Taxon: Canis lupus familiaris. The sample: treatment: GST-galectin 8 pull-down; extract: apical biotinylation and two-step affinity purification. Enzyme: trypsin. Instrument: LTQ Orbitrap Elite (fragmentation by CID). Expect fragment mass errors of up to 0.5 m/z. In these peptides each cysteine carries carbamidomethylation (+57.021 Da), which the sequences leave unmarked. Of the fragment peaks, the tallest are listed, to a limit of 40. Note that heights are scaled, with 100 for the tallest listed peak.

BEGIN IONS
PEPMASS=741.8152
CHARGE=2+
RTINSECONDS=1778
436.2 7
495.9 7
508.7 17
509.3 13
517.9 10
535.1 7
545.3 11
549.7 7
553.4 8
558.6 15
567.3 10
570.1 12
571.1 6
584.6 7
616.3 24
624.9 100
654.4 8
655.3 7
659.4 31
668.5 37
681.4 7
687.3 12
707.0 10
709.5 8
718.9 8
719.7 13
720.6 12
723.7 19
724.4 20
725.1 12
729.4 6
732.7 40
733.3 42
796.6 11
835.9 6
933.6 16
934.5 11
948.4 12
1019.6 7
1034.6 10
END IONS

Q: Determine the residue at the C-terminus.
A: Residue: glutamate (E).

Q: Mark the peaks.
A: {"687.3": "y(6)", "948.4": "y(8) +FN", "1019.6": "y(9) +A", "535.1": "b(5)", "796.6": "b(7) +FN", "933.6": "b(8) +H", "1034.6": "b(9) +T", "624.9": "b(11) 2+ +VD", "668.5": "b(12) 2+ +S", "436.2": "a(4)", "654.4": "a(6)", "733.3": "prec-H2O 2+", "934.5": "b(8) iso1"}

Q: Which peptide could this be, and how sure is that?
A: [-17.0265]-QSQHAFNHTVDSE [confident]

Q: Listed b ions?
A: b5, b7, b8, b9, b11 and b12.

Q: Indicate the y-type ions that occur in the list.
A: y6, y8 and y9.

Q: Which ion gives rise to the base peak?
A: Peak m/z 624.9 -> b(11) 2+: the first 11 residues (QSQHAFNHTVD), charge 2+.

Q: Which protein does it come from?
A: apyrase (ENTPD3, A0A8C0RIZ1), residues 517 to 529 (shared; other genes: 1).